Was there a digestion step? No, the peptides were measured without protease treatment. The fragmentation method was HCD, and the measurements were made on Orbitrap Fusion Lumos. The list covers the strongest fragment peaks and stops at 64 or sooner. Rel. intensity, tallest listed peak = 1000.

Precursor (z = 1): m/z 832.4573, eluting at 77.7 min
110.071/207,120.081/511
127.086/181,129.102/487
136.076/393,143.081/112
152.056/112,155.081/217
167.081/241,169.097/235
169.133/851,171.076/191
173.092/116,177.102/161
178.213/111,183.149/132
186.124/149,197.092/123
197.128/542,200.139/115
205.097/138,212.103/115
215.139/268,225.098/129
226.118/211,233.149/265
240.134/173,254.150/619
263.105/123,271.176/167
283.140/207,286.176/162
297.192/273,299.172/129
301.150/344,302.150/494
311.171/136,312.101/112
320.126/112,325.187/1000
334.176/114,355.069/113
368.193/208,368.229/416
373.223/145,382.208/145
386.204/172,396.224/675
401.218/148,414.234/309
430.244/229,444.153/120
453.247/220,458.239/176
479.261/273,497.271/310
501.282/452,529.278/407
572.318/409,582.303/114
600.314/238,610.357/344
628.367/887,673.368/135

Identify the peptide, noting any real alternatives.
GFPVGAATL
Probability correct: 99%

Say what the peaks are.
120.081 [immonium F], 177.102 [a2], 205.097 [b2], 215.139 [y2-H2O], 233.149 [y2], 254.150 [PVG internal], 286.176 [y3-H2O], 299.172 [VGAA internal], 301.150 [GAAT internal], 302.150 [b3], 325.187 [PVGA internal], 373.223 [a4], 396.224 [PVGAA internal], 401.218 [b4], 414.234 [y5-H2O], 430.244 [a5], 458.239 [b5], 497.271 [PVGAAT internal], 501.282 [a6], 529.278 [b6], 572.318 [a7], 582.303 [b7-H2O], 600.314 [b7], 610.357 [y7-H2O], 628.367 [y7]

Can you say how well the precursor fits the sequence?
The theoretical value, m/z 832.4563, yields a relative error of +1.2 ppm.